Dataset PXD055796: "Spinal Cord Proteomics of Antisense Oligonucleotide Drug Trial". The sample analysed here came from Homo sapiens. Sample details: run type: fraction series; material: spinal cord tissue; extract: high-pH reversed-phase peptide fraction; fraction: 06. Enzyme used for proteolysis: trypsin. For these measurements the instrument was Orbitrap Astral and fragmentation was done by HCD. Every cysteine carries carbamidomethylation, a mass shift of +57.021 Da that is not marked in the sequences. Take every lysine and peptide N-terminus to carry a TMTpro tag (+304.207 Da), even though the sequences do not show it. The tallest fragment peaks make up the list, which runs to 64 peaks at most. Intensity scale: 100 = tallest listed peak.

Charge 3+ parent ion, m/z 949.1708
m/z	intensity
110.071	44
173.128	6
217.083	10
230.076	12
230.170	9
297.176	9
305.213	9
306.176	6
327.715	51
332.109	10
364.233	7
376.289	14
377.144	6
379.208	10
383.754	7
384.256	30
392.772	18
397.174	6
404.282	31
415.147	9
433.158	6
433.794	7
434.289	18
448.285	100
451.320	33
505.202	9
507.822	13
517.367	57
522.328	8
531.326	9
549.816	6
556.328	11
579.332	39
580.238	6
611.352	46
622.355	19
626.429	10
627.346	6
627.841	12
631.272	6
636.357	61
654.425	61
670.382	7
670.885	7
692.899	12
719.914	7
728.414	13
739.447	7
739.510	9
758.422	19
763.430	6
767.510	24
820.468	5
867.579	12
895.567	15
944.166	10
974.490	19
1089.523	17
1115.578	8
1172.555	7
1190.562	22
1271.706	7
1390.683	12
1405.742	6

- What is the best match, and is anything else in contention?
  VIHLQFN(+0.98)NIASITDDTFCK
Certainty: fairly confident
Alternatives: VIHLQFNN(+0.98)IASITDDTFCK, doubtful

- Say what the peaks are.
  451.320 [y1], 611.352 [y2], 306.176 [y2²⁺], 758.422 [y3], 974.490 [y5], 1089.523 [y6], 1190.562 [y7], 1390.683 [y9], 404.282 [b1], 517.367 [b2], 654.425 [b3], 327.715 [b3²⁺], 767.510 [b4], 384.256 [b4²⁺], 895.567 [b5], 448.285 [b5²⁺], 579.332 [b7²⁺], 1271.706 [b8], 636.357 [b8²⁺], 692.899 [b9²⁺], 728.414 [b10²⁺], 434.289 [y1-NH3], 1172.555 [y7-H2O], 627.346 [b8-H2O²⁺], 627.841 [b8-NH3²⁺], 719.914 [b10-NH3²⁺], 763.430 [b11-NH3²⁺], 376.289 [a1], 626.429 [a3], 739.510 [a4], 217.083 [int(TD)], 230.076 [int(N(+0.98)N)], 332.109 [int(TDD)], 364.233 [int(IHL)], 377.144 [int(FN(+0.98)N)], 379.208 [int(HLQ)], 433.158 [int(TDDT)], 505.202 [int(QFN(+0.98)N)], 110.071 [imm(H)], 305.213 [tag ion]

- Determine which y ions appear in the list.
  y1, y2, y3, y5, y6, y7 and y9.

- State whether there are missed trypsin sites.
  None present.

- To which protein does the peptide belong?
  Mimecan (OGN, P20774), residues 238 to 256.